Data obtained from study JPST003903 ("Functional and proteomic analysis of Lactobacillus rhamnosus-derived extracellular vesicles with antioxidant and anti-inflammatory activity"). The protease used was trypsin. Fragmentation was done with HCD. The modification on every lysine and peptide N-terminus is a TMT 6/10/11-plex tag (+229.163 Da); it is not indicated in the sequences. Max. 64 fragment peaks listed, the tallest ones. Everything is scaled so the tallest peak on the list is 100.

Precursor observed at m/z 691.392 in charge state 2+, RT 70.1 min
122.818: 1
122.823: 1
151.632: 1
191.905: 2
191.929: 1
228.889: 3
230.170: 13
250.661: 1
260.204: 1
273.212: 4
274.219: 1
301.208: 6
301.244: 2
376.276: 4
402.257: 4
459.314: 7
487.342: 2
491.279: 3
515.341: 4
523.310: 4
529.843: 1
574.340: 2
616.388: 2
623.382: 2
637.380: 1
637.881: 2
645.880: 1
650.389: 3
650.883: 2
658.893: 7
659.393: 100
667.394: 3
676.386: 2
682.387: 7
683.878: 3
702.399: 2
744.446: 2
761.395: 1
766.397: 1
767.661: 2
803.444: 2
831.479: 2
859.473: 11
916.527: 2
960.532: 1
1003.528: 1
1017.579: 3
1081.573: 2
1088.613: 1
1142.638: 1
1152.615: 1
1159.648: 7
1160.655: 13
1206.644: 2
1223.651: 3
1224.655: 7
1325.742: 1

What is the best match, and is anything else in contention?
  ATLTQDM[Oxidation]K [99%]

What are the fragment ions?
659.393	p-64^2+
230.170	tag ion
859.473	b6
459.314	y2-64
682.387	p-18^2+
301.208	b1
523.310	y2
402.257	b2
515.341	b3
273.212	a1
376.276	y1
1017.579	y7-64
616.388	b4
831.479	a6
803.444	y5-64
487.342	a3
916.527	y6-64
574.340	y3-64
744.446	b5
702.399	y4-64
1081.573	y7
766.397	y4